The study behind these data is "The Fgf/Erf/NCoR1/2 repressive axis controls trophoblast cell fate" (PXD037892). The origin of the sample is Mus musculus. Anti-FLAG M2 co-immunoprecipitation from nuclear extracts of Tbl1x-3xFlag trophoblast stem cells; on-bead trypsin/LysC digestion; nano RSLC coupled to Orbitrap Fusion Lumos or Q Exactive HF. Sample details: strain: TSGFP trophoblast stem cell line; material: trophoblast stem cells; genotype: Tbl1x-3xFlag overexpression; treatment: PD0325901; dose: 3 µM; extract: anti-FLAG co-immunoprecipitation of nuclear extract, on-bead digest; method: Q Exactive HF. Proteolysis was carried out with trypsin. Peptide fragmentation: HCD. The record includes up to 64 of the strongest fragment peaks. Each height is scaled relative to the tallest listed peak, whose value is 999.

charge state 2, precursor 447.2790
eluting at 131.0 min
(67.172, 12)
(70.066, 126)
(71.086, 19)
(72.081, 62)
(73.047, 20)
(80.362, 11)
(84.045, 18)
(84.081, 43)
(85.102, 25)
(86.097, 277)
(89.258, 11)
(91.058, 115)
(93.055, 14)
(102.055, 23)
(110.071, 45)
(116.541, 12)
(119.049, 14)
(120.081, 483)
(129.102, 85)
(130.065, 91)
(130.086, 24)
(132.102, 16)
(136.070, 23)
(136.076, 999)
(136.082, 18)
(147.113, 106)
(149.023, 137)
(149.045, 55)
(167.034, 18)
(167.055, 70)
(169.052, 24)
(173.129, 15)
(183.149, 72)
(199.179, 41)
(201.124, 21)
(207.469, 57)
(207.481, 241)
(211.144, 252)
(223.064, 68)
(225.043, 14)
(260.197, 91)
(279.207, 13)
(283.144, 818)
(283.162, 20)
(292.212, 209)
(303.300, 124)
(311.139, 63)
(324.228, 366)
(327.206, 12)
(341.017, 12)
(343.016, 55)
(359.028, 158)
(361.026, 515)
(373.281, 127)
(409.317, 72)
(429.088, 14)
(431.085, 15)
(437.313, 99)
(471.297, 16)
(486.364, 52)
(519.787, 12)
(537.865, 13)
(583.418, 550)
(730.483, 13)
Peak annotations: {"y1": 147.113, "y2": 260.197, "y3": 373.281, "y4": 486.364, "y5": 583.418, "y5^2": 292.212, "y6": 730.483, "b2": 311.139, "y1-H2O": 129.102, "y1-NH3": 130.086, "a2": 283.144, "internal PL-CO": 183.149, "internal PL": 211.144, "internal PLL": 324.228, "internal PLLL": 437.313, "internal FPLL": 471.297, "imm. P": 70.066, "imm. K-NH3": 84.081, "imm. L/I": 86.097, "imm. F": 120.081, "imm. Y": 136.076}
Possible sequences:
- YFPLLLK [0.99]
Mods: none | Elemental formula: C47H72N8O9 | Monoisotopic mass: 892.5422 Da | Intensity explained: 68% | Bond coverage: 6 of 6 | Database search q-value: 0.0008 | Taxon: Mus musculus | Order taken from the database: none